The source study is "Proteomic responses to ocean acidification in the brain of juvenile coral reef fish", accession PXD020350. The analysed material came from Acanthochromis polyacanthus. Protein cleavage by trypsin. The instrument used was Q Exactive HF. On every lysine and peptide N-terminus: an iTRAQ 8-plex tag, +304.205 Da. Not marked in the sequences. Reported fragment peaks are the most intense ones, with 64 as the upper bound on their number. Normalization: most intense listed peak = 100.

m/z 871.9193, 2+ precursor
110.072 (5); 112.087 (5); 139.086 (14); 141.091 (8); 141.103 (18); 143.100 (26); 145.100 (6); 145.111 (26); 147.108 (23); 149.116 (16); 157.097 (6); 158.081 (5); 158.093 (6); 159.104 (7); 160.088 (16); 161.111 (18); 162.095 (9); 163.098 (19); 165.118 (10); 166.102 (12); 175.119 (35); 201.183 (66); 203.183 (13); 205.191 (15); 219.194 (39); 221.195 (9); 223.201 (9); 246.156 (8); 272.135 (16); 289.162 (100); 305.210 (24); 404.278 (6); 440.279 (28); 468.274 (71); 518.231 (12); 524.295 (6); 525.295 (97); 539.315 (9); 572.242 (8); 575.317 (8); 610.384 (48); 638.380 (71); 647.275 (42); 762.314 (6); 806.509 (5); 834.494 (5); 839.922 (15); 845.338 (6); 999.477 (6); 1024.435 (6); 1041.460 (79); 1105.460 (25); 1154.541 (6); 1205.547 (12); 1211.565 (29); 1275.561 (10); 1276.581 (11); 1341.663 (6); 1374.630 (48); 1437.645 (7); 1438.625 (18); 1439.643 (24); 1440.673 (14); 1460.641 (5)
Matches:
1) YGIPVM(+15.99)DENDNR, probability 99%
Formula: C66[13C]7H115N20[15N]O26S; Cleavages seen: 8 of 11; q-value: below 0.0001; Protein match: Sidoreflexin (A0A3Q1GE95); Residues: 239-250; Protein's organism: Acanthochromis polyacanthus; Precursor neutral mass: 1741.824 Da; Residues whose order the peaks leave open: P4-V5, M6-D7, N9-D10
Peaks accounted for: 175.12 (y1), 289.16 (y2), 518.23 (y4), 647.28 (y5), 1105.46 (y9), 1275.56 (y11), 468.27 (b1), 525.30 (b2), 638.38 (b3), 834.49 (b5), 158.09 (y1-NH3), 272.14 (y2-NH3), 845.34 (y7-CH4SO), 1041.46 (y9-CH4SO), 1154.54 (y10-CH4SO), 1211.57 (y11-CH4SO), 1437.65 (b10-NH3), 440.28 (a1), 610.38 (a3), 806.51 (a5), 839.92 (precursor-CH4SO 2+), 112.09 (imm(R-NH3)), 305.21 (cleaved tag)